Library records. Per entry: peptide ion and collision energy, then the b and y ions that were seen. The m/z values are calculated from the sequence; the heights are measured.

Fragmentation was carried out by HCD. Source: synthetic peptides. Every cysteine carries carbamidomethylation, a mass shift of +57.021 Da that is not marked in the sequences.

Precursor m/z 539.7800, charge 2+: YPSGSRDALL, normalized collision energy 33
132.102, 11 (y1)
245.186, 4 (y2)
261.123, 11 (b2)
348.155, 2 (b3)
417.691, 4 (b8²⁺)
458.248, 66 (y9²⁺)
474.233, 3 (b9²⁺)
674.383, 4 (y6)
731.405, 27 (y7)
763.337, 2 (b7)
818.437, 100 (y8)
834.374, 8 (b8)
915.489, 37 (y9)
947.458, 6 (b9)

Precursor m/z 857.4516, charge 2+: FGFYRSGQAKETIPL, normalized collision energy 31
205.097, 3 (b2)
229.155, 100 (y2)
342.239, 4 (y3)
352.166, 4 (b3)
571.791, 6 (b10²⁺)
636.312, 17 (b11²⁺)
671.330, 7 (b5)
686.836, 29 (b12²⁺)
743.378, 23 (b13²⁺)
758.362, 2 (b6)
791.904, 2 (b14²⁺)
815.383, 4 (b7)
943.442, 11 (b8)
1014.479, 18 (b9)
1142.574, 7 (b10)
1271.617, 4 (b11)
1372.664, 4 (b12)
1485.749, 16 (b13)

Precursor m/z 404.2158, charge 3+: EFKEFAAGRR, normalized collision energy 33
175.119, 46 (y1)
230.143, 4 (y4²⁺)
265.662, 10 (y5²⁺)
277.118, 4 (b2)
339.196, 57 (y6²⁺)
388.242, 5 (y3)
403.717, 100 (y7²⁺)
405.213, 3 (b3)
467.764, 65 (y8²⁺)
518.764, 3 (b9²⁺)
530.316, 9 (y5)
541.299, 11 (y9²⁺)
677.384, 8 (y6)
806.427, 3 (y7)

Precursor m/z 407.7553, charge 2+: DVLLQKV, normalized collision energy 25
118.086, 6 (y1)
215.103, 61 (b2)
246.181, 18 (y2)
300.708, 21 (y5²⁺)
328.187, 21 (b3)
374.240, 18 (y3)
441.271, 4 (b4)
487.324, 42 (y4)
569.329, 1 (b5)
600.408, 100 (y5)

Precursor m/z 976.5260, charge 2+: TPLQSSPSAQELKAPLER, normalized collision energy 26
175.119, 18 (y1)
199.108, 6 (b2)
312.192, 10 (b3)
440.250, 35 (b4)
514.298, 81 (y4)
527.282, 20 (b5)
585.336, 65 (y5)
614.314, 32 (b6)
669.872, 15 (y12²⁺)
713.430, 21 (y6)
756.904, 16 (y14²⁺)
820.934, 32 (y15²⁺)
826.515, 20 (y7)
869.436, 10 (b9)
877.476, 54 (y16²⁺)
926.002, 36 (y17²⁺)
997.495, 2 (b10)
1083.616, 12 (y9)
1154.653, 9 (y10)
1239.622, 12 (b12)
1241.685, 9 (y11)
1338.738, 100 (y12)
1367.717, 18 (b13)
1425.770, 24 (y13)
1438.754, 27 (b14)
1512.802, 26 (y14)
1640.860, 6 (y15)

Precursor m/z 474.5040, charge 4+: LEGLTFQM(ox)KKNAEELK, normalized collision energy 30
243.134, 57 (b2)
260.197, 2 (y2)
300.155, 15 (b3)
412.220, 2 (y10³⁺)
416.232, 4 (y7²⁺)
461.243, 12 (y11³⁺)
480.280, 5 (y8²⁺)
494.926, 43 (y12³⁺)
514.287, 3 (b5)
518.282, 2 (y4)
532.620, 12 (y13³⁺)
551.627, 69 (y14³⁺)
553.797, 13 (y9²⁺)
583.634, 6 (b15³⁺)
594.642, 11 (y15³⁺)
617.827, 20 (y10²⁺)
661.356, 2 (b6)
691.361, 52 (y11²⁺)
703.362, 12 (y6)
741.885, 100 (y12²⁺)
798.427, 4 (y13²⁺)
826.937, 6 (y14²⁺)
831.457, 5 (y7)
959.552, 3 (y8)